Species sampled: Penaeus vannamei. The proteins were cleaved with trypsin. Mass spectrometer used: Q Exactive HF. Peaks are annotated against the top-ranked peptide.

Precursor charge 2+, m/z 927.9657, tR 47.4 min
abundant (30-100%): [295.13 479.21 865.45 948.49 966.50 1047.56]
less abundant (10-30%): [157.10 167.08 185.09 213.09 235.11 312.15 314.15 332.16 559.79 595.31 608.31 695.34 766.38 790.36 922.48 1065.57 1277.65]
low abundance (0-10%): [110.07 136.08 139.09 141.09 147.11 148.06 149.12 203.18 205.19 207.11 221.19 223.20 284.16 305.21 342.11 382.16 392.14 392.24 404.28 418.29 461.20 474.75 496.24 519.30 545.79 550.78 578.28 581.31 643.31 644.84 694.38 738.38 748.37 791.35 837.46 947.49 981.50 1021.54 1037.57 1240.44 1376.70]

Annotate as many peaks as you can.
- 148.06: y1 +E
- 295.13: y2 +F
- 382.16: y3 +S
- 479.21: y4 +P
- 578.28: y5 +V
- 790.36: y7 +PD
- 608.31: b3 +(+304.21)-SSE
- 695.34: b4 +S
- 766.38: b5 +A
- 865.45: b6 +V
- 966.50: b7 +T
- 1065.57: b8 +V
- 1277.65: b10 +PD
- 1376.70: b11 +V
- 461.20: y4-18
- 748.37: b5-18
- 948.49: b7-18
- 1047.56: b8-18
- 837.46: a6
- 1037.57: a8
- 157.10: int. PS-28
- 167.08: int. PS-18
- 185.09: int. PS
- 207.11: int. SF-28
- 213.09: int. PD
- 235.11: int. SF
- 284.16: int. VPS
- 312.15: int. VPD
- 314.15: int. PSF-18
- 332.16: int. PSF
- 496.24: int. PDVPS

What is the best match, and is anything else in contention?
(+304.21)-SSESAVTVPDVPSFE
Confidence: very high

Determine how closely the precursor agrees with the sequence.
Compared with the calculated m/z (927.9673), the error amounts to -1.8 ppm.